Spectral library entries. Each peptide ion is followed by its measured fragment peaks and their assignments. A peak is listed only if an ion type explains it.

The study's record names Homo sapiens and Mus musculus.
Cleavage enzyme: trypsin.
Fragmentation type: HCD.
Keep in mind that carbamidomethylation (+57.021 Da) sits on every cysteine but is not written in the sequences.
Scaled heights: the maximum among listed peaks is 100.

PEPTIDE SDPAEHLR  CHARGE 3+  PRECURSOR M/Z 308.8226
110.07	28	Imm-H
175.07	51	a2
175.12	52	y1
203.07	24	b2
213.14	14	y3++
241.47	17	y6+++
268.65	8	y4-H2O++
288.20	21	y2
313.18	21	y5++
338.14	10	AEH internal
361.70	29	y6++
425.26	42	y3
554.31	46	y4
625.34	100	y5
Match probability: 0.99

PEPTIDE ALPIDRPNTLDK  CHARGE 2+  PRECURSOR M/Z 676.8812
129.10	21	y1-H2O
130.09	13	y1-NH3
147.11	25	y1
157.13	59	a2
183.15	14	LP-CO internal
185.13	15	b2
211.14	4	LP internal
244.13	4	y2-H2O
262.14	23	y2
326.17	7	PID internal
482.27	4	PIDR internal
575.82	5	y10-H2O++
576.31	8	y10-NH3++
584.82	100	y10++
641.36	5	y11++
687.37	4	y6
843.47	8	y7
958.49	8	y8
1071.59	7	y9
1091.62	3	b10
1151.60	4	y10-NH3
1168.64	44	y10
1206.65	7	b11
Match probability: 0.99